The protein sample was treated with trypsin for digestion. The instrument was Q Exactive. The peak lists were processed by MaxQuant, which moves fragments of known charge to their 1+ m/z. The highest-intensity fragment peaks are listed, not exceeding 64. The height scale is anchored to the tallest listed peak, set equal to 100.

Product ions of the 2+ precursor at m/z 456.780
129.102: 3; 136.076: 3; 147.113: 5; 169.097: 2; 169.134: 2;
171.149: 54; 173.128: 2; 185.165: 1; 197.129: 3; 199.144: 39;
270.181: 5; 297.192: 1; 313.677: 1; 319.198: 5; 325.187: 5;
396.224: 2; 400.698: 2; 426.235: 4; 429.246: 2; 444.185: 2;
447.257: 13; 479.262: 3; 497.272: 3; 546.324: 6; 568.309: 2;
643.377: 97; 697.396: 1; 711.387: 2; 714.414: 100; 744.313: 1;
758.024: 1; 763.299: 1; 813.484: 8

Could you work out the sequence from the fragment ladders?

A neutral mass of 911.545 Da follows from the precursor at m/z 456.780 with charge 2+.

y series read C-terminus first; origin at water plus a proton (19.018):
y1 147.113: +128.095 = K
y3 319.198: +172.085 = perhaps A + T (order unknown)
y4 447.257: +128.059 = Q
y5 546.324: +99.067 = V
y6 643.377: +97.053 = P
y7 714.414: +71.037 = A
y8 813.484: +99.070 = V
From the last y ion to the intact peptide (MH+): 99.07 = V

b series, reading in from the N-terminus, initial value a proton (1.007):
b2 199.144: +198.137 = tentatively V + V
b3 270.181: +71.037 = A

The steps fix VVAPVQ{172.085}K, where a mass stands for residues that they leave open.

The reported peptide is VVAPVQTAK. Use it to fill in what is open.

The gap of 172.085 is TA, calculated 172.085.
Calculated mass 911.544 Da; observed 911.545 Da.

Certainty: 0.99
Fragment ions: 714.414 (y7), 643.377 (y6), 171.149 (a2), 199.144 (b2), 447.257 (y4), 813.484 (y8), 546.324 (y5), 270.181 (b3), 325.187 (PVQ internal), 319.198 (y3), 147.113 (y1), 426.235 (PVQT internal), 129.102 (y1-H2O), 497.272 (PVQTA internal), 197.129 (PV internal), 169.134 (PV-CO internal), 169.097 (AP internal), 429.246 (y4-H2O), 396.224 (APVQ internal), 313.677 (y6-NH3²⁺)